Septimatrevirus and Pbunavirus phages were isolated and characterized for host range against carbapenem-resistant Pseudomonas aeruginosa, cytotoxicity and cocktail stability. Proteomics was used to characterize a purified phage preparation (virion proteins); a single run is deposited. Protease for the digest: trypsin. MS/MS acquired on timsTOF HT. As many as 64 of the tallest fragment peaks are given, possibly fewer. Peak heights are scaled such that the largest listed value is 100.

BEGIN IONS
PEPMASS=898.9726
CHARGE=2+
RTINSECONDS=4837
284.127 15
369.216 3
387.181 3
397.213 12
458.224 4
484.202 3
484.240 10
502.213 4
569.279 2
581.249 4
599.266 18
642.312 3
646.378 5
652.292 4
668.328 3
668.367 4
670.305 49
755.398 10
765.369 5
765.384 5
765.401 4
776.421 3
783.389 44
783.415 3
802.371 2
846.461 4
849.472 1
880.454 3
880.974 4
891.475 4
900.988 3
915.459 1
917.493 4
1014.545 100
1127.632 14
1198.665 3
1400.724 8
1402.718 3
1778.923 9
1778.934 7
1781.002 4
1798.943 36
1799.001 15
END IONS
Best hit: DPALSDALPAAEDIASIK
Match confidence: very strong
PTMs: none; Chemical formula: C78H129N19O29; Error: +5.7 ppm; Matched intensity: 72%; Bonds covered: 9 of 17; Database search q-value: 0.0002
Labelled peaks: b3 (284.127), a4 (369.216), b4 (397.213), int PAAED (484.202), b5 (484.240), b6-H2O (581.249), b6 (599.266), a7 (642.312), y6 (646.378), b7-H2O (652.292), b7 (670.305), a8 (755.398), b8-H2O (765.384), b8 (783.389), y8 (846.461), b9 (880.454), y9 (917.493), y10 (1014.545), y11 (1127.632), y12 (1198.665), y14 (1400.724)